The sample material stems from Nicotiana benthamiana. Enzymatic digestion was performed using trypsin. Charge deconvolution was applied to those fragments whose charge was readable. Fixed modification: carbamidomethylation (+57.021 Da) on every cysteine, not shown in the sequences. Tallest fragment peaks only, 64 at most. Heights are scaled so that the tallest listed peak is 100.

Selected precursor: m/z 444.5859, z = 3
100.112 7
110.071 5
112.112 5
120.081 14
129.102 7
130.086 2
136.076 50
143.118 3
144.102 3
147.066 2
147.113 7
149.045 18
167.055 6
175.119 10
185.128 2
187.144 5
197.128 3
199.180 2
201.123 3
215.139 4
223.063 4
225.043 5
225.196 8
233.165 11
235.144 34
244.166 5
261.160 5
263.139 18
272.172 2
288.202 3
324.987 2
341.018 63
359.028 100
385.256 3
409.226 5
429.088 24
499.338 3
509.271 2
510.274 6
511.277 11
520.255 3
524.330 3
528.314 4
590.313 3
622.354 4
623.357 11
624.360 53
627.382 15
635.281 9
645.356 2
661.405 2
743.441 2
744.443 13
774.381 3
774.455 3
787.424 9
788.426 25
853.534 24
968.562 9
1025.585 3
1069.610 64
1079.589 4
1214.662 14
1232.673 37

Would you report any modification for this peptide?
No, there is none to report.

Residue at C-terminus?
Residue: arginine (R).

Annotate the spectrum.
y1 +R 175.119
y2 +P 272.172
y7 853.534
y8 +D 968.562
y9 +T 1069.610
y10 +Y 1232.673
b2 +VY 263.139
y4-17 524.330
y10-18 1214.662
a2 235.144
immonium Y 136.076

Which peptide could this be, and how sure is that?
VYTDVNVLRPR
Certainty: very strong
Not ruled out: -

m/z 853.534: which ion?
m/z 853.534 = y7; the last 7 residues (VNVLRPR), charge 1+.

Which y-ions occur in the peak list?
y1, y2, y7, y8, y9 and y10.

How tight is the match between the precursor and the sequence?
Calculated m/z 444.5859 implies an error of +0.1 ppm.